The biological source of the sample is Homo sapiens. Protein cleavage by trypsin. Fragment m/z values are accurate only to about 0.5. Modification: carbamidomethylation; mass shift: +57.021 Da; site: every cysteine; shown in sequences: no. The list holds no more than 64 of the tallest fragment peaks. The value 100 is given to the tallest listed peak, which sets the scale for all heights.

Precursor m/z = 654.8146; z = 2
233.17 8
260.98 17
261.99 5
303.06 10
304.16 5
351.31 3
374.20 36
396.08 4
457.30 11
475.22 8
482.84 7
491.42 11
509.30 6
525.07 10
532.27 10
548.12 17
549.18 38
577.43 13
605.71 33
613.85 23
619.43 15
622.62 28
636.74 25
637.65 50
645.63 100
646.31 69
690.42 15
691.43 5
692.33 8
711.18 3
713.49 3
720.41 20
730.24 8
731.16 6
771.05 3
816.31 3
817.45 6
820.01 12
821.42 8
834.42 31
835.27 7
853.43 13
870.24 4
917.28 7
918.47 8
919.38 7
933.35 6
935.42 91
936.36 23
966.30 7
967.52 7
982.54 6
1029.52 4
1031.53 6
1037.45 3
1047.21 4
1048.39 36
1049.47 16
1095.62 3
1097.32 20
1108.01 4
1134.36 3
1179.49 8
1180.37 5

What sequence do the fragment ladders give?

The precursor appears at m/z 654.8146 with charge 2+; its neutral mass is 1307.615 Da.

y series, C-terminal end first, starting from the mass of water plus a proton (19.018):
y? 491.42: +472.40 = an unassigned stretch
y? 619.43: +128.01 = K/Q
y? 720.41: +100.98 = T
y? 834.42: +114.01 = N
y? 935.42: +101.00 = T
y? 1048.39: +112.97 = L/I
Delta (MH+ - last y): 260.23 = a gap that fits E + M, or F + L/I, or L/I + M(+15.99), or P + Y (order open)

b ladder as read from the N-terminus, with a proton (1.007) as the base:
b2 260.98: +259.97 = a gap that fits E + M, or F + L/I, or L/I + M(+15.99), or P + Y (order open)
b3 374.20: +113.22 = L/I
b4 475.22: +101.02 = T
b6 690.42: +215.20 = a gap that fits K/Q + S, or N + T (order open)
b8 933.35: +242.93 = a gap that fits D + K/Q, or E + N, or G + W, or R + S (order open)
b10 1134.36: +201.01 = a gap that fits N + S (order open)
Whole peptide (MH+, less water) minus the last b ion: 156.25 = R

b 933.35 plus y 491.42 differs from the neutral mass plus two protons by 115.14 = D

Partial sequence: [gap 259.97]LTNT(K/Q)D[gap 201.01]R. I and L are not distinguished.

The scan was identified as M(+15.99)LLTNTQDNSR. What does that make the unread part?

The gap of 259.97 is M(+15.99)L, calculated 260.119.
The gap of 201.01 is NS, calculated 201.075.
The whole peptide comes to 1307.614 Da, against 1307.615 measured.

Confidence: almost certain
Labelled peaks: {"a(2)": 233.17, "b(2)": 260.98, "b(3)": 374.20, "b(4)-H2O": 457.30, "b(4)": 475.22, "y(4)": 491.42, "y(9)²⁺": 525.07, "y(5)": 619.43, "precursor-H2O²⁺": 645.63, "b(6)": 690.42, "b(6) M+1": 691.43, "y(6)": 720.41, "y(7)-H2O": 816.31, "y(7)-NH3": 817.45, "y(7)": 834.42, "y(7) M+1": 835.27, "y(8)-NH3": 918.47, "b(8)": 933.35, "y(8)": 935.42, "y(8) M+1": 936.36, "b(9)-H2O": 1029.52, "y(9)-NH3": 1031.53, "y(9)": 1048.39, "y(9) M+1": 1049.47, "b(10)": 1134.36}